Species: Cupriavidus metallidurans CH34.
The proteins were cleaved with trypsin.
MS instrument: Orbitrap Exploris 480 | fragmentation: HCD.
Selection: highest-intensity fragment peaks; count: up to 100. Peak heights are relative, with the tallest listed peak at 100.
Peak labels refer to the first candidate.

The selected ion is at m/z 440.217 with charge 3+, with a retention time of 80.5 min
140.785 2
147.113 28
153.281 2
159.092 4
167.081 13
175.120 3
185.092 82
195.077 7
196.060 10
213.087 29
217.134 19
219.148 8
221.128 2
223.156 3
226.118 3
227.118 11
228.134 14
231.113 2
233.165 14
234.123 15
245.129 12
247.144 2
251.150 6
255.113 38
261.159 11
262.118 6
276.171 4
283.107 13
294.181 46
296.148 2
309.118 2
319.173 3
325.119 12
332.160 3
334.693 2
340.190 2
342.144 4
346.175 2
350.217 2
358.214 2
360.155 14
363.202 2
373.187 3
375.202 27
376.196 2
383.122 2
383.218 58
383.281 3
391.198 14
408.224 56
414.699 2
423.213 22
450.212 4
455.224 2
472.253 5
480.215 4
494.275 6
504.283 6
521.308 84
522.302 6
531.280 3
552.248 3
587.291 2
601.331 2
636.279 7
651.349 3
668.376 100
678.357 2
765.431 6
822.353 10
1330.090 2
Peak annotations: 175.12 (y1 +R); 319.17 (y3 +GS); 450.21 (y4 +M); 636.28 (y6 +GE); 822.35 (y7 +W); 480.22 (y8++ +H); 391.20 (y10+++ +VL); 247.14 (b2 +FV); 245.13 (y2-NH3); 219.15 (a2); 159.09 (immonium W)
Match: FVLHWGEMGSR
Chance of being right: 90%
Mods: none
Molecular formula: C60H87N17O15S
From protein: HTH-type transcriptional regulator (Rmet_3853, Q1LGK5)
Organism: Cupriavidus metallidurans
Probably co-isolated: DPFLNFK, charge 2, m/z 440.73; its peaks: 147.11 (y1); 213.09 (b2); 294.18 (y2); 360.16 (b3); 408.22 (y3); 521.31 (y4); 668.38 (y5); 765.43 (y6)